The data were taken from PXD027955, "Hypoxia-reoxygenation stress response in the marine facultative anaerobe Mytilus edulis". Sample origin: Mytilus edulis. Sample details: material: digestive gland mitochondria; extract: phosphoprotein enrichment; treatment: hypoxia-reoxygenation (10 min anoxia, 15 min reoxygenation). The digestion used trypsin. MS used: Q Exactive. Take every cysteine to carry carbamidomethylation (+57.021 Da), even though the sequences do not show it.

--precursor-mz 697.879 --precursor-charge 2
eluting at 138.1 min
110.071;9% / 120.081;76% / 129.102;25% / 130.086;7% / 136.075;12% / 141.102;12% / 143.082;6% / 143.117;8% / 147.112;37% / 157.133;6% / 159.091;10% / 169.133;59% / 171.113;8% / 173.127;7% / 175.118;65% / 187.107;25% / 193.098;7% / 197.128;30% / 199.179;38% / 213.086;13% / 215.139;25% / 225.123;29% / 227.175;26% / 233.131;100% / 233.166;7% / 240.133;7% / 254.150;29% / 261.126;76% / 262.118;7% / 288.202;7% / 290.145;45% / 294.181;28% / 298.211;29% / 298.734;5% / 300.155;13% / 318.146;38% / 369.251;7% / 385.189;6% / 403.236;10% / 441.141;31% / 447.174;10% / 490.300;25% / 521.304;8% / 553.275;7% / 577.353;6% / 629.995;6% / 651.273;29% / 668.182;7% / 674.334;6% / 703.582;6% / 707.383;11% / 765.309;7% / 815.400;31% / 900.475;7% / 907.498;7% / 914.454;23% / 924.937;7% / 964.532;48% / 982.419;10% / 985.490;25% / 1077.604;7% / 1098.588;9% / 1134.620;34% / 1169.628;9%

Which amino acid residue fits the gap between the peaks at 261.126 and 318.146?
Gap: 57.020 | Match: glycine (G) | Residue mass: 57.021

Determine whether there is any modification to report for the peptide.
Yes; oxidation on M1.

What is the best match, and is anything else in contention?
{"M[Oxidation]LGIGSLWNFIK": "secure, 99%"}

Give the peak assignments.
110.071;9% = ? / 120.081;76% = immonium F / 129.102;25% = y1-H2O / 130.086;7% = y1-NH3 / 136.075;12% = ? / 141.102;12% = ? / 143.082;6% = ? / 143.117;8% = ? / 147.112;37% = y1 / 157.133;6% = ? / 159.091;10% = immonium W / 169.133;59% = ? / 171.113;8% = ? / 173.127;7% = ? / 175.118;65% = ? / 187.107;25% = ? / 193.098;7% = ? / 197.128;30% = b2-CH4SO / 199.179;38% = ? / 213.086;13% = ? / 215.139;25% = ? / 225.123;29% = ? / 227.175;26% = ? / 233.131;100% = a2 / 233.166;7% = ? / 240.133;7% = ? / 254.150;29% = b3-CH4SO / 261.126;76% = b2 / 262.118;7% = ? / 288.202;7% = ? / 290.145;45% = ? / 294.181;28% = ? / 298.211;29% = ? / 298.734;5% = ? / 300.155;13% = ? / 318.146;38% = b3 / 369.251;7% = ? / 385.189;6% = ? / 403.236;10% = ? / 441.141;31% = ? / 447.174;10% = ? / 490.300;25% = ? / 521.304;8% = y4 / 553.275;7% = ? / 577.353;6% = ? / 629.995;6% = ? / 651.273;29% = ? / 668.182;7% = ? / 674.334;6% = ? / 703.582;6% = ? / 707.383;11% = y5 / 765.309;7% = ? / 815.400;31% = ? / 900.475;7% = ? / 907.498;7% = y7 / 914.454;23% = ? / 924.937;7% = ? / 964.532;48% = ? / 982.419;10% = ? / 985.490;25% = ? / 1077.604;7% = y9 / 1098.588;9% = ? / 1134.620;34% = y10 / 1169.628;9% = ?

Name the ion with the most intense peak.
m/z 233.131, ion a2, the first 2 residues (ML), charge 1+, minus CO.

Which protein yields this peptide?
EF-hand domain-containing protein (MEDL_8467, A0A8S3QDC7), residues 1 to 12 (other genes whose proteins hold it: 1).

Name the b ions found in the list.
b2 and b3.